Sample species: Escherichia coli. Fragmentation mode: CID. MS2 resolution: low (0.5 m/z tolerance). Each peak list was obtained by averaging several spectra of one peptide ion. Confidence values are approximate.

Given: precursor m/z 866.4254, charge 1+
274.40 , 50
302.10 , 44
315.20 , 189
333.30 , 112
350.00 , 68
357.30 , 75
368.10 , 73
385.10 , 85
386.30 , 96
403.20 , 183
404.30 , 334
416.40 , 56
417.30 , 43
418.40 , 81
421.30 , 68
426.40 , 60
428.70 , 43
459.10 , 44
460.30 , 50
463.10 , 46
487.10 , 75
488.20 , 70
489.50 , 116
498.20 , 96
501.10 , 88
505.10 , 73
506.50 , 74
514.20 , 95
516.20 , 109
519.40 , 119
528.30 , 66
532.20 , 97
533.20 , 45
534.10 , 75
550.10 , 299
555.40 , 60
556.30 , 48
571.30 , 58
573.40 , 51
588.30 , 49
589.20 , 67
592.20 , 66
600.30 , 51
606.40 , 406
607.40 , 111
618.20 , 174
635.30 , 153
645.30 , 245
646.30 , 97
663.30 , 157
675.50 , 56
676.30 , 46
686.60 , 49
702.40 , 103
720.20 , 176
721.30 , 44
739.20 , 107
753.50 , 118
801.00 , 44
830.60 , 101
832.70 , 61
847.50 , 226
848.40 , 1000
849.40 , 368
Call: IFSDAEGK
Conf.: very strong
PTMs: none; Molecular formula: C38H59N9O14; Calculated monoisotopic mass: 865.4181 Da; Protein: D-aminoacyl-tRNA deacylase (dtd, P0A6M4)
Ion assignments:
m/z 848.40: p-H2O
m/z 606.40: y6
m/z 404.30: y4
m/z 645.30: b6-H2O
m/z 315.20: y3-H2O
m/z 663.30: b6
m/z 519.40: y5
m/z 753.50: y7
m/z 333.30: y3
m/z 607.40: y6 M+1
m/z 702.40: b7-H2O
m/z 646.30: b6-H2O M+1
m/z 386.30: y4-H2O